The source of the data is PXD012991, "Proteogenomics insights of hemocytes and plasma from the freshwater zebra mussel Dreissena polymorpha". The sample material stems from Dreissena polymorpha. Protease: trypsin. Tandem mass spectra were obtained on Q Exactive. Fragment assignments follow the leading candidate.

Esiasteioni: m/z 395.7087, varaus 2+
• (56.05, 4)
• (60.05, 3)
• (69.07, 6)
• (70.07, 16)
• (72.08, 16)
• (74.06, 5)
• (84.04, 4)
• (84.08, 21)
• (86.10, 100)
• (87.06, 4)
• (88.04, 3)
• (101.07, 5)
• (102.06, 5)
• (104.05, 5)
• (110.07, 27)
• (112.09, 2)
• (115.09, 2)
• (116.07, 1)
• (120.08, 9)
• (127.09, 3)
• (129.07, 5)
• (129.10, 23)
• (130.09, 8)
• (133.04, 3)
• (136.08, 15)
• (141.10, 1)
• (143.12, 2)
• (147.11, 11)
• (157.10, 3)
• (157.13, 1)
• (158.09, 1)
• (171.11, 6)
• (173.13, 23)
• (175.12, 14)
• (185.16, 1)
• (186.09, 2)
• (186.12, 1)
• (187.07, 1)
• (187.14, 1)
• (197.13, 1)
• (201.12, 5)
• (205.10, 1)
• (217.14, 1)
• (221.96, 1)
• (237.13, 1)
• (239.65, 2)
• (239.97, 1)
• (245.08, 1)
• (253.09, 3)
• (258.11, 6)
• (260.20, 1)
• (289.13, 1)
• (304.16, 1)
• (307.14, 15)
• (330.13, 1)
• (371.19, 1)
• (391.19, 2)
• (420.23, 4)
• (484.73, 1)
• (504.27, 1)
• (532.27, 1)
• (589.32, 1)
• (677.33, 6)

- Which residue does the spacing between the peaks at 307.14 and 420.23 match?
  Taking the difference yields 113.09, in agreement with leucine or isoleucine (L/I), residue mass 113.08.

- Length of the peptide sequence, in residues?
  Number of residues: 7.

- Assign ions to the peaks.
  y_1 (147.11) | y_2 (307.14) | y_3 (420.23) | y_6 (677.33) | b_2 (171.11) | b_4 (371.19) | y_1-H2O (129.10) | y_1-NH3 (130.09) | y_2-H2O (289.13) | a_2 (143.12) | internal-GAE (258.11) | immonium E-H2O (84.04) | immonium K-NH3 (84.08) | immonium L/I (86.10) | immonium E (102.06) | immonium C(cam) (133.04)

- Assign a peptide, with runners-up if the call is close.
  IGAEIC(+57.02)K
How sure: 98%

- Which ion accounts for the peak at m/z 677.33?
  The signal at m/z 677.33 corresponds to y_6, namely the last 6 residues (GAEICK), charge 1+.

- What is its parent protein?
  Caspase-8 (DPMN_182807, A0A9D4DGD4), residues 414 to 420; the same sequence is also encoded elsewhere (other genes: 1).